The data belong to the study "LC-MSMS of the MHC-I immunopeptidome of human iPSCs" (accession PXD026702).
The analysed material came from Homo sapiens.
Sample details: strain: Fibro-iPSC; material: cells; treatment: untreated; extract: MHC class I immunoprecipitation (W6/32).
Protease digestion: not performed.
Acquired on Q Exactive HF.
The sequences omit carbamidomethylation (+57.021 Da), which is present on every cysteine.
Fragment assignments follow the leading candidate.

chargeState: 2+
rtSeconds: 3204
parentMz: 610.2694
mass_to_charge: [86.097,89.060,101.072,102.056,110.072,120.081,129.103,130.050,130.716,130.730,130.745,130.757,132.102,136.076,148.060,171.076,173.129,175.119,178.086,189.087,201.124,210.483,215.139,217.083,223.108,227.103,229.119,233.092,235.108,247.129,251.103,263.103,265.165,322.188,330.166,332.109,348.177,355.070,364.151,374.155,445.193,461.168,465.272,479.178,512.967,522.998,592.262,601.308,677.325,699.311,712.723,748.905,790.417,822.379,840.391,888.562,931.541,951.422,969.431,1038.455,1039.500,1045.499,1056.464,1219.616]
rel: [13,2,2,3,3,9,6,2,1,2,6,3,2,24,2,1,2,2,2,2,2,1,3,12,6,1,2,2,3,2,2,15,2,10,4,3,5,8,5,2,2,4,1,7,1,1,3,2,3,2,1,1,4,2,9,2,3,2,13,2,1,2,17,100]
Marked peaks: 136.076 = imm Y, 1056.464 = y8+, 969.431 = y7+, 120.081 = imm F, 840.391 = y6+, 223.108 = a2+, 677.325 = y5+, 102.056 = imm E, 699.311 = b5+, 374.155 = y3+, 822.379 = y6-H2O+, 233.092 = b2-H2O+, 1038.455 = y8-H2O+, 251.103 = b2+, 148.060 = y1+, 130.050 = y1-H2O+, 951.422 = y7-H2O+
Match: YSEYRFPEE
Conf.: 0.99
Precursor error: +4.0 ppm; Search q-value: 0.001; Protein's organism: Homo sapiens; Observed mass: 1218.524 Da; Residues whose order the peaks leave open: P7-E8